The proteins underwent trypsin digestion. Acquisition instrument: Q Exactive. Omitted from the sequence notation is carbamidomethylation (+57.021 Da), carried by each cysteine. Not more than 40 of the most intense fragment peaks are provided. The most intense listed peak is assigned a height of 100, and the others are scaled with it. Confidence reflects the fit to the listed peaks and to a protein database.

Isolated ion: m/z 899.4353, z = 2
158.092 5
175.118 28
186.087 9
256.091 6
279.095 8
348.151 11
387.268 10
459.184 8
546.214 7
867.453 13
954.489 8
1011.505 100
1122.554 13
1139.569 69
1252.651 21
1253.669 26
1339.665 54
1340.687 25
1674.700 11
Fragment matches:
175.118 → y1
387.268 → y3
867.453 → y7
954.489 → y8
1011.505 → y9
1139.569 → y10
1252.651 → y11
1339.665 → y12
459.184 → b5
546.214 → b6
158.092 → y1-17
1122.554 → y10-17
256.091 → b3-18
186.087 → int. GQ
279.095 → int. YD
Sequence: ASDGQSLQGSTTYDLVR
Certainty: high
Alternative assignments: none found
Molecular formula: C74H120N22O30
Calculated mass: 1796.8541 Da
Mass error: +1.1 ppm
Intensity explained: 83%
Residues whose order the peaks leave open: A1-Q5, T11-D14, L15-V16